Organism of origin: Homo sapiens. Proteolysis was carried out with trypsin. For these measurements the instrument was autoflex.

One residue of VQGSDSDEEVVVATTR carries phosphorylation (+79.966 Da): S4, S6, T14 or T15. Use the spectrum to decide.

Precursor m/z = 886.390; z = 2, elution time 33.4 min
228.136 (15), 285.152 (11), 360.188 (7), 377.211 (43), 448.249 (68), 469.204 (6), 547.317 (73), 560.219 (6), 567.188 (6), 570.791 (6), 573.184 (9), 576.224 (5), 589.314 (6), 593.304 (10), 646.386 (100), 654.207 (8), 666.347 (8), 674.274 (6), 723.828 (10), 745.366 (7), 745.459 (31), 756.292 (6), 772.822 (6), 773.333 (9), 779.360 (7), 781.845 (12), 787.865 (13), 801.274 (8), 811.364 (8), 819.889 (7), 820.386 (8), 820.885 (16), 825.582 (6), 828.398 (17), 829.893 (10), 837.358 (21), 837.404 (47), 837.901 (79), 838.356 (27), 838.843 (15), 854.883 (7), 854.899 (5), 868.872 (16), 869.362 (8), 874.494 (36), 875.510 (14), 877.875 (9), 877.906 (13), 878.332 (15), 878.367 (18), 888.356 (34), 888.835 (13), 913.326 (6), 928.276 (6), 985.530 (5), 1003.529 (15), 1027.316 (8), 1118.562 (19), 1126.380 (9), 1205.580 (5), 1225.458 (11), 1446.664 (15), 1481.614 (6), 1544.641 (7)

What is seen for b5 at 567.188 and y11 at 1205.580 fits S4 and does not fit S6. On the basis of y4 at 448.249, y5 at 547.317 and y6 at 646.386, the site that fits is S4, not T14. There is a fit between y4 at 448.249, y5 at 547.317 and y6 at 646.386 and S4, and none between y4 at 448.249, y5 at 547.317 and y6 at 646.386 and T15. The peptide is VQGS(ph)DSDEEVVVATTR, with the modification on S4.

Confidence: very likely
Lower-ranked matches: VQGSDS(ph)DEEVVVATTR - long shot
Interpreted peaks for the leading candidate:
646.39  y6
837.90  prec-98(2+) isotope
547.32  y5
448.25  y4
837.40  prec-98(2+)
377.21  y3
874.49  y8
745.46  y7
1118.56  y10
228.14  b2
1446.66  y14-98
1003.53  y9
787.87  y15-98(2+)
1225.46  b11
285.15  b3
723.83  y14-98(2+)
877.88  prec-17(2+)
1126.38  b10
1027.32  b9
654.21  b6
360.19  y3-17
1544.64  y14
567.19  b5
772.82  y14(2+)
469.20  b5-98
985.53  y9-18
1205.58  y11